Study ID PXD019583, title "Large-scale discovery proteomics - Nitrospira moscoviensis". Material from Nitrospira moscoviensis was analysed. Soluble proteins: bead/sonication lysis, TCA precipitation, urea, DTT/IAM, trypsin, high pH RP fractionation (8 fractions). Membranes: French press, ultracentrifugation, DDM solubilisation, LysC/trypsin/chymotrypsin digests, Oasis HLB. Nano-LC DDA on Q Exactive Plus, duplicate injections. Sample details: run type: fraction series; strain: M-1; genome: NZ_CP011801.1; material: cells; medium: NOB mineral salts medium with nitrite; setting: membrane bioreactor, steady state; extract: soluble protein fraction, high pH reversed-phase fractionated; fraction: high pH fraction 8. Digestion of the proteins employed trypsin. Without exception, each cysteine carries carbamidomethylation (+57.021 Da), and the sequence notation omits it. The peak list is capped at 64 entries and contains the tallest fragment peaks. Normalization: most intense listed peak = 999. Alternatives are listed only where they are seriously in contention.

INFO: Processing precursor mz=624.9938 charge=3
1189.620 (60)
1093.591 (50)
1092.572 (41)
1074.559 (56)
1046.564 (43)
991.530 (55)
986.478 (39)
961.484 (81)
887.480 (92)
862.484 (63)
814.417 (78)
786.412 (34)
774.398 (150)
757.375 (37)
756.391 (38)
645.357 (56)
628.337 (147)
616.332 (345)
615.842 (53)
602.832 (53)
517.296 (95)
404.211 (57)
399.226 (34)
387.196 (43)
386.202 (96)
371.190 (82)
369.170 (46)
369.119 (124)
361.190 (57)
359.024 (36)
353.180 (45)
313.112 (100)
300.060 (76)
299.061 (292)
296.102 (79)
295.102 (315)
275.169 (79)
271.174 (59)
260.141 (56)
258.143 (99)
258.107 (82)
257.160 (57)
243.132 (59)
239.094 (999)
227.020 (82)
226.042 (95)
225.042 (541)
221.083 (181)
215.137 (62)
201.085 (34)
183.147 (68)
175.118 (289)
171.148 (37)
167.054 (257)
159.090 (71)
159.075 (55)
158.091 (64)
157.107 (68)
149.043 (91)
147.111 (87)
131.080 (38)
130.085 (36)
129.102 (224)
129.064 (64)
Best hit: MKTPISAEQLEQIEQK, probability 0.99
Elemental formula: C80H137N21O28S
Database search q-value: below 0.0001
Protein match: AMP nucleosidase (NITMOv2_4287, A0A0K2GIH1)
Location: 283-298
Organism: Nitrospira moscoviensis
Neutral mass: 1871.960 Da
Order taken from the database: M1-K2, P4-Q9
Identified fragments: 129.102: y1-18, 130.085: y1-17, 147.111: y1, 257.160: y2-18, 258.143: y2-17, 260.141: b2, 275.169: y2, 361.190: b3, 386.202: y3-18, 404.211: y3, 517.296: y4, 628.337: y5-17, 645.357: y5, 756.391: y6-18, 757.375: y6-17, 774.398: y6, 887.480: y7, 986.478: b9